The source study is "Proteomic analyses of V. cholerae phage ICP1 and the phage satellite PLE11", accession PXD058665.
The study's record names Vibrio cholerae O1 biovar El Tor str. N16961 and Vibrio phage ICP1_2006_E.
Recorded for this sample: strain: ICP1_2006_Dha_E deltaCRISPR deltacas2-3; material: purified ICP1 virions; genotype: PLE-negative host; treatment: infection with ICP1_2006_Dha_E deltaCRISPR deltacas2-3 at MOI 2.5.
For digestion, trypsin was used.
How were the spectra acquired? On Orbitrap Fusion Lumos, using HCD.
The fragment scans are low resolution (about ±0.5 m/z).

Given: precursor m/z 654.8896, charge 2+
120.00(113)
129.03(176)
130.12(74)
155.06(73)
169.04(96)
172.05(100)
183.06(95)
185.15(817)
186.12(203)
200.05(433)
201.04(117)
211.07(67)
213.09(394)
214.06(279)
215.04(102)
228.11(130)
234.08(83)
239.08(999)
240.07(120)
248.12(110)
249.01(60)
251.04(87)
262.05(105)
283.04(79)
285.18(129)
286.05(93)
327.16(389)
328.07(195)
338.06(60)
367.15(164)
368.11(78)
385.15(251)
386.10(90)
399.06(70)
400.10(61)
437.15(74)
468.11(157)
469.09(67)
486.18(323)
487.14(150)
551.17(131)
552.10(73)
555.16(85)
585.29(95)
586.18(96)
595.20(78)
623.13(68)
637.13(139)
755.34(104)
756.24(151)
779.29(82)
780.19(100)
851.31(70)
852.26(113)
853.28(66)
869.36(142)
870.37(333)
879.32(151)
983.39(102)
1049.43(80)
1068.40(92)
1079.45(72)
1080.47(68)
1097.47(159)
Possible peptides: {"IVNINGLVTHTK": "high, 99%"}
Calculated monoisotopic mass: 1307.7561 Da
Mass error: +6.5 ppm
Matched intensity: 32%
Bond coverage: 8 of 11
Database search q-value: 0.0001
Protein: Uncharacterized protein ORF78 (ORF78, F1D1A0)
Observed mass: 1307.765 Da
Marked peaks:
- y(1)-H2O, 129.03
- a(2), 185.15
- b(2), 213.09
- y(2), 248.12
- b(3), 327.16
- y(3)-H2O, 367.15
- y(3), 385.15
- y(3) iso1, 386.10
- y(4), 486.18
- y(5), 585.29
- y(7), 755.34
- y(8)-H2O, 851.31
- y(8), 869.36
- y(10)-NH3, 1079.45